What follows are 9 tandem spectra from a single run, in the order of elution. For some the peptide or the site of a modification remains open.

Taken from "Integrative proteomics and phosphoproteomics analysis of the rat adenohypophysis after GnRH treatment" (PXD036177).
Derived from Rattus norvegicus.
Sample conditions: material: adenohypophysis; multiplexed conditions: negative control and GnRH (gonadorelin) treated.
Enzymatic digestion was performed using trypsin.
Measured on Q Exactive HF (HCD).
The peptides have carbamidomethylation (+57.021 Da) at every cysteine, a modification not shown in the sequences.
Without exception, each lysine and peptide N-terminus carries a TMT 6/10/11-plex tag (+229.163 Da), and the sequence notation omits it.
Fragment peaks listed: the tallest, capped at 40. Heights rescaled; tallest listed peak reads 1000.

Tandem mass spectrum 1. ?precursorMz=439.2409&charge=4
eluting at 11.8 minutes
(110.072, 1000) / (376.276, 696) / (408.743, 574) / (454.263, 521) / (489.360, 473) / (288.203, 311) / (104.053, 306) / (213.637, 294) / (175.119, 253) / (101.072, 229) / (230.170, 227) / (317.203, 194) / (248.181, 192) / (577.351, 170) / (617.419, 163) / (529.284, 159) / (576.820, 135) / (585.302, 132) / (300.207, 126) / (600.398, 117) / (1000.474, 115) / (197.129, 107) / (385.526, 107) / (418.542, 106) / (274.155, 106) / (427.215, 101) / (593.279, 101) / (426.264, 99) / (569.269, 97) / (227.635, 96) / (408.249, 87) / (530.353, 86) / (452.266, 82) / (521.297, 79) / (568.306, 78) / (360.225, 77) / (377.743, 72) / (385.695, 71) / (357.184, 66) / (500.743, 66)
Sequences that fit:
#1 SHMQGTEHQIK [0.99]
Matched peaks: immonium Q at 101.072, immonium M at 104.053, immonium H at 110.072, b2 2+ at 227.635, tag ion at 230.170, b1 at 317.203, b4 2+ at 357.184, y1 at 376.276, y4 2+ at 377.743, b5 2+ at 385.695, a2 at 426.264, b6-H2O 2+ at 427.215, b2 at 454.263, y2 at 489.360, b7 2+ at 500.743, y7 2+ at 521.297, b8 2+ at 569.269, y8-NH3 2+ at 576.820, b3 at 585.302, y3-NH3 at 600.398, y3 at 617.419, b7 at 1000.474

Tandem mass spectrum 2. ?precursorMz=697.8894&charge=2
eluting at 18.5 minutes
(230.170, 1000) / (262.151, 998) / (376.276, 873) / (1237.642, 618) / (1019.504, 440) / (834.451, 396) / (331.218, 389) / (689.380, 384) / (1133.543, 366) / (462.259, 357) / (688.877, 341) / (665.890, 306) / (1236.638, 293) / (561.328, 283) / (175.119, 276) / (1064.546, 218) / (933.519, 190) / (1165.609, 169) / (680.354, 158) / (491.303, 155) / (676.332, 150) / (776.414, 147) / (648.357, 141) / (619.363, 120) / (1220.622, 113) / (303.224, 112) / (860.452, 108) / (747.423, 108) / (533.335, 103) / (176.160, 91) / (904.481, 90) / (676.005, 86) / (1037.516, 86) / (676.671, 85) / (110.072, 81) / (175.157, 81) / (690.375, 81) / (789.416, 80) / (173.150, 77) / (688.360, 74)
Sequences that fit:
#1 TMVSQQDK [0.99]
Matched peaks: tag ion at 230.170, a1 at 303.224, b1 at 331.218, y1 at 376.276, b2 at 462.259, y2 at 491.303, a3 at 533.335, b3 at 561.328, y3 at 619.363, b4 at 648.357, p-H2O 2+ at 688.877, p-NH3 2+ at 689.380, y4 at 747.423, b5 at 776.414, y5 at 834.451, b6 at 904.481, y6 at 933.519, b7 at 1019.504, y7 at 1064.546

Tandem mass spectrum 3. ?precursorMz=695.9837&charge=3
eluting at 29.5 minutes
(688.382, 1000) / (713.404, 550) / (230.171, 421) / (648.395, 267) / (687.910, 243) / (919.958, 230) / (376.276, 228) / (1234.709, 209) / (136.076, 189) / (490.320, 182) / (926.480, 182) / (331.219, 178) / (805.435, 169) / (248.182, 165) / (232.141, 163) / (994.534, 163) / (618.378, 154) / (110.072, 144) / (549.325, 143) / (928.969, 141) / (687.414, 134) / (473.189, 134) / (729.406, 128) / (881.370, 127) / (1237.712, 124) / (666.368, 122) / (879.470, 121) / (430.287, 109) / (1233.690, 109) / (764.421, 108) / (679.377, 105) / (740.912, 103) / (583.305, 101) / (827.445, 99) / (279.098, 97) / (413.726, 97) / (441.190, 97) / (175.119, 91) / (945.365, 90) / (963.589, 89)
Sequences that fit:
#1 FTAVYDAGSPGHM[Oxidation]CDGR [0.90]
Matched peaks: immonium H at 110.072, immonium Y at 136.076, y1 at 175.119, tag ion at 230.171, y2 at 232.141, y8-CH4SO 2+ at 441.190, y8 2+ at 473.189, b3 at 549.325, b4 at 648.395, y8-CH4SO at 881.370, b6 at 926.480, y8 at 945.365

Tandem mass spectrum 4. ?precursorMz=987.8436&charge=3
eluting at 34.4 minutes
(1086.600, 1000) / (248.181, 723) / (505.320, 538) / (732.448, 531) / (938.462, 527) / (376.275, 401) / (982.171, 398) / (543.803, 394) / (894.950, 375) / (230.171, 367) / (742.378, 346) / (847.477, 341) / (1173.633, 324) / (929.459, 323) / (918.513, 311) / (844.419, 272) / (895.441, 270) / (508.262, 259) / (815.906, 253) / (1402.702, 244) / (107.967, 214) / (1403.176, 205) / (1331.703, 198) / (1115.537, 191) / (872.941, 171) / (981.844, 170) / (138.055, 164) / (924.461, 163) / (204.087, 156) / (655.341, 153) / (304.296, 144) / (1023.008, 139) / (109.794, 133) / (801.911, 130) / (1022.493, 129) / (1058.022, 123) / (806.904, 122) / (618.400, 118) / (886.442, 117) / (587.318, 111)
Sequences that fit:
#1 M[Oxidation]VM[Oxidation]FSTSVVPEAFSTPGWQIEK [0.50]
#2 anything else [0.50]
Matched peaks: tag ion at 230.171, y1 at 376.275, y2 at 505.320, y7 2+ at 543.803, y3 at 618.400, p-H2O 3+ at 981.844, p-NH3 3+ at 982.171, y7 at 1086.600

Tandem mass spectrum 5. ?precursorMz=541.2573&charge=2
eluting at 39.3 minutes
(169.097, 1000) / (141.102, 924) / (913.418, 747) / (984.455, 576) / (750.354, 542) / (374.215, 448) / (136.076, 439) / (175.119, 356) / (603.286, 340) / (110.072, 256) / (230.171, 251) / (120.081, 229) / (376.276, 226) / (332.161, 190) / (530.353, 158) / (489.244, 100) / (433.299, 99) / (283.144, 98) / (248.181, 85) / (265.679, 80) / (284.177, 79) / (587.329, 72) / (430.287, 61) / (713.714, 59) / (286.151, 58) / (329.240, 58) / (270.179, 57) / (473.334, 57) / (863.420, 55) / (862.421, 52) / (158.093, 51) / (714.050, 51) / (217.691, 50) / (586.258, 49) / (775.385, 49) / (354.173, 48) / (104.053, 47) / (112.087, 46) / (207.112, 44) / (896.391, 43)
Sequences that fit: no confident match

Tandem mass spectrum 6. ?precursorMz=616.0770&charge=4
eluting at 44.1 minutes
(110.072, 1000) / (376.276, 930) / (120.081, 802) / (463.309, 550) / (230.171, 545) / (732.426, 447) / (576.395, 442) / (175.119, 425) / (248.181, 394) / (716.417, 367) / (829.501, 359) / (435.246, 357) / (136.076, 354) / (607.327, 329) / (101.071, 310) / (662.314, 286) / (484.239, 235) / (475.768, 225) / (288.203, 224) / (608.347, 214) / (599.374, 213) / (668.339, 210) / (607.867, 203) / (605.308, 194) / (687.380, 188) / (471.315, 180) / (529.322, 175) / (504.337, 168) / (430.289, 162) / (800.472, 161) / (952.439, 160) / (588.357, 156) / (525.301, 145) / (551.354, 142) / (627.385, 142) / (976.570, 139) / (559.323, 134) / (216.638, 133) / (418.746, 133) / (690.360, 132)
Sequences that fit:
#1 DWHPLEDSNYGTQIISK [0.90]
Matched peaks: immonium Q at 101.071, immonium H at 110.072, immonium Y at 136.076, tag ion at 230.171, y1 at 376.276, y2 at 463.309, y3 at 576.395, b9 2+ at 662.314, b3 at 668.339

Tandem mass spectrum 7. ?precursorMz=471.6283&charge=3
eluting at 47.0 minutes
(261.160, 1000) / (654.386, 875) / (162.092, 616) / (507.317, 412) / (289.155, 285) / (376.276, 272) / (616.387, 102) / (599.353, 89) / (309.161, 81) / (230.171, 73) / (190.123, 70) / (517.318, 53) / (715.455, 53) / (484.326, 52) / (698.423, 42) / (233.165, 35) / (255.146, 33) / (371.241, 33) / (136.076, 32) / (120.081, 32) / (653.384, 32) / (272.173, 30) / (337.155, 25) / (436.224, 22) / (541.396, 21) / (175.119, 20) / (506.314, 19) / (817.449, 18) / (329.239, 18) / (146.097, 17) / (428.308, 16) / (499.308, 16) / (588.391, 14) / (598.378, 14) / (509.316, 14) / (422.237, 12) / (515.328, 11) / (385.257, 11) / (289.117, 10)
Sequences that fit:
#1 VTSVVVDIVPR [0.90]
Matched peaks: y1 at 175.119, tag ion at 230.171, y2-NH3 at 255.146, y2 at 272.173, b1 at 329.239, y3 at 371.241, y4 at 484.326, b3-H2O at 499.308, b3 at 517.318, a4 at 588.391, b4-H2O at 598.378, y5 at 599.353, b4 at 616.387, y6 at 698.423, b5 at 715.455

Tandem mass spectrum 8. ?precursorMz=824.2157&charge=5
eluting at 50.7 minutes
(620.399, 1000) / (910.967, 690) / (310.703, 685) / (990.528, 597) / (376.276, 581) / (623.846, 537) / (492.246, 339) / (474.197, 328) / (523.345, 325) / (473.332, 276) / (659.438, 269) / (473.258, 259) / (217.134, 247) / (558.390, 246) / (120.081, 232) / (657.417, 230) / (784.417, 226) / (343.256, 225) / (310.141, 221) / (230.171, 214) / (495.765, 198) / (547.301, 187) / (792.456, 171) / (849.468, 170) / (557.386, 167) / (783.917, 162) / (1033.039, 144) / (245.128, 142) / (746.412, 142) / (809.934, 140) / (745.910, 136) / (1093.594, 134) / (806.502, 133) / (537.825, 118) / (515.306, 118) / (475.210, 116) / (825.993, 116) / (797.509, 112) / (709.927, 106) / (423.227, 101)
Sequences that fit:
#1 GADPFKGDPFQSDPFSEQQTAVTDPFGGDPFK [0.90]
Matched peaks: immonium F at 120.081, internal-PF-CO at 217.134, tag ion at 230.171, internal-PF at 245.128, y3 2+ at 310.703, y1 at 376.276, b3 at 473.258, internal-PFGGD at 474.197, y2 at 523.345, b6 2+ at 537.825, y8 2+ at 547.301, y3 at 620.399, b8 2+ at 623.846, b10 2+ at 745.910, b10 2+ M+1 at 746.412, y5 at 792.456, b11 2+ at 809.934, y6 at 849.468, b13 2+ at 910.967, b15 2+ at 1033.039, y8 at 1093.594

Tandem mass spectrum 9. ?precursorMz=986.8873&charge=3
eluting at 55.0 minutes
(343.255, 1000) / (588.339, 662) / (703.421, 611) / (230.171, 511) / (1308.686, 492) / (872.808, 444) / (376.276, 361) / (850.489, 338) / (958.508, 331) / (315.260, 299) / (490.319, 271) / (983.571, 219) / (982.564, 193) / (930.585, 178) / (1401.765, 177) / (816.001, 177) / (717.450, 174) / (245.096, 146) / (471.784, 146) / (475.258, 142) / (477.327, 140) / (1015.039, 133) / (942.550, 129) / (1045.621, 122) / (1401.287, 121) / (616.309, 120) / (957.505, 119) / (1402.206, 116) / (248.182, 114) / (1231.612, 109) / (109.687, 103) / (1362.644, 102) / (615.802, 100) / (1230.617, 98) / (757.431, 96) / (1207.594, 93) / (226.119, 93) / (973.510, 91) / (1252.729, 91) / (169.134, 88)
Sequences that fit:
#1 LPPMSEELSDKIDDLAQEIK [0.90]
Matched peaks: tag ion at 230.171, a1 at 315.260, b1 at 343.255, y1 at 376.276, y10 2+ at 816.001, y6 at 930.585, b13 2+ at 957.505, b14 2+ at 1015.039, y7 at 1045.621, y19 2+ at 1308.686